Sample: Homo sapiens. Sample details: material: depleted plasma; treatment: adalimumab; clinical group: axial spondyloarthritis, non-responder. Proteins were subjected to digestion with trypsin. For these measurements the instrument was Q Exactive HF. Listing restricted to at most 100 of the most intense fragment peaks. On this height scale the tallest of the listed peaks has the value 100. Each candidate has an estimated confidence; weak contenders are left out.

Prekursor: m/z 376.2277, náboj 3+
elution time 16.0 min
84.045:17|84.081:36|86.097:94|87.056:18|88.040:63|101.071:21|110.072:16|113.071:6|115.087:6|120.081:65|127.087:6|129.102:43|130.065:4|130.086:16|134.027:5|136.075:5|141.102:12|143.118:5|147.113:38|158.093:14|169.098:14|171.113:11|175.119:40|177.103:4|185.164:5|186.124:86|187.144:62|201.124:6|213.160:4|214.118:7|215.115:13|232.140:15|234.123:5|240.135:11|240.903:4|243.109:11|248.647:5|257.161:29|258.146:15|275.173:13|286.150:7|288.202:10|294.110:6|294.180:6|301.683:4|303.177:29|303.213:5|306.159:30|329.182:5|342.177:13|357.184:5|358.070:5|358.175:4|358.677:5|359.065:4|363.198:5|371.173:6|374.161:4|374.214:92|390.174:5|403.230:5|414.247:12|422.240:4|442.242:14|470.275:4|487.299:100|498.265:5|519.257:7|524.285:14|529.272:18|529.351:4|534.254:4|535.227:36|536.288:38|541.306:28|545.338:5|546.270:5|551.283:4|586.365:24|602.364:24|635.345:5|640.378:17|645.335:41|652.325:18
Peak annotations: y1 at 175.119; y2 at 232.140; y3 at 303.177; y4 at 374.214; y5 at 487.299; y6 at 586.365; b4 at 442.242; b5 at 541.306; b6 at 640.378; y1-NH3 at 158.093; y2-NH3 at 215.115; y3-NH3 at 286.150; y4-NH3 at 357.184; y5-NH3 at 470.275; b5-NH3 at 524.285; a4 at 414.247; NQV internal at 342.177; imm Q-NH3 at 84.045; imm K-NH3 at 84.081; imm L/I at 86.097; imm N at 87.056; imm Q at 101.071
Shortlist:
#1 AKNQVVIAAGR, probability 0.99
PTMs: none | Elemental formula: C48H87N17O14 | Monoisotopic mass: 1125.6618 Da | Error: -0.5 ppm | Explained intensity: 41% | Bond coverage: 7 of 10 | Residues whose order the peaks leave open: A1-Q4